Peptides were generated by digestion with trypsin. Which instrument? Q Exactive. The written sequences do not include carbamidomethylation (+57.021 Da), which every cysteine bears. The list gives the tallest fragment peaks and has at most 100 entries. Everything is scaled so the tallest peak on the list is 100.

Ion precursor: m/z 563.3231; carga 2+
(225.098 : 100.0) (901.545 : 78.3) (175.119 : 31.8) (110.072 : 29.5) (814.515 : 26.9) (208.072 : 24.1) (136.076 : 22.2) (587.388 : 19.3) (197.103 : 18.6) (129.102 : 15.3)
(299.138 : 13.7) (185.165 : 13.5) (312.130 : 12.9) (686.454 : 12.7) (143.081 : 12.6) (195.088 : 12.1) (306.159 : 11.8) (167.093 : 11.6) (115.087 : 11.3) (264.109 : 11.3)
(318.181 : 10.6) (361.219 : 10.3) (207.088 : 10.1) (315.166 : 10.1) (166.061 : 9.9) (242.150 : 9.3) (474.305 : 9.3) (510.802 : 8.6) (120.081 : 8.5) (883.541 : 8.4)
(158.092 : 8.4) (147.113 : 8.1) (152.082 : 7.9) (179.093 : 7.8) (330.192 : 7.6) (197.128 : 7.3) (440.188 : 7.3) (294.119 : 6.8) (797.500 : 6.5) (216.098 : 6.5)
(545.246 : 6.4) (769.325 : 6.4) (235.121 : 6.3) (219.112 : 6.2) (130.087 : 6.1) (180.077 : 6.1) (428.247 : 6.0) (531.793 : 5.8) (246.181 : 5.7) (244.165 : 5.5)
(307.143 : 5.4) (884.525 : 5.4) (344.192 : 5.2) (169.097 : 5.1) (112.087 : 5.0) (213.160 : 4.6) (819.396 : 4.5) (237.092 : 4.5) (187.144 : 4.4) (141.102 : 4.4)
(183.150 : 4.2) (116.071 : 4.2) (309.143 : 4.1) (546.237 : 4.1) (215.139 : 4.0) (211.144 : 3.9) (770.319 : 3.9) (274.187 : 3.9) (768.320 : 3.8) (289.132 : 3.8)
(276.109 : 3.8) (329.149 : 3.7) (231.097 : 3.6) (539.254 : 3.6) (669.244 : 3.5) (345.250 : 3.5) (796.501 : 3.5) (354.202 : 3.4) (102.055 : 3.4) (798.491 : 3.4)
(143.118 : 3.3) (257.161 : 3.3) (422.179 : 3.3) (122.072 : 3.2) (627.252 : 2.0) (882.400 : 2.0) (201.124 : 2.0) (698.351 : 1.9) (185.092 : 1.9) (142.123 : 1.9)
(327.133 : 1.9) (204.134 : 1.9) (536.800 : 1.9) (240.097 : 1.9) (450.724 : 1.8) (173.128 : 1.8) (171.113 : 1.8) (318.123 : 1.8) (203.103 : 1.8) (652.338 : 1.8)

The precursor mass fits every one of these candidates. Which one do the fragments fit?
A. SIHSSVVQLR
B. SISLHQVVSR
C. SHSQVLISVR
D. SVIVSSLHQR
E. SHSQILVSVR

The answer is C. How many b and y ions does each candidate match? 3 for A, 3 for B, 13 for C, 1 for D and 9 for E.

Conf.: 0.99
Peak labels: 110.072 is imm. H; 112.087 is imm. R-NH3; 158.092 is y1-NH3; 173.128 is int(IS-CO); 175.119 is y1; 185.165 is int(VL-CO); 197.103 is a2; 201.124 is int(IS); 207.088 is b2-H2O; 213.160 is int(VL); 216.098 is int(SQ); 225.098 is b2; 257.161 is y2-NH3; 274.187 is y2; 294.119 is b3-H2O; 312.130 is b3; 315.166 is int(SQV); 344.192 is y3-NH3; 361.219 is y3; 422.179 is b4-H2O; 428.247 is int(SQVL); 440.188 is b4; 474.305 is y4; 510.802 is y9-H2O^2; 539.254 is b5; 587.388 is y5; 652.338 is b6; 686.454 is y6; 796.501 is y7-H2O; 814.515 is y7; 883.541 is y8-H2O; 884.525 is y8-NH3; 901.545 is y8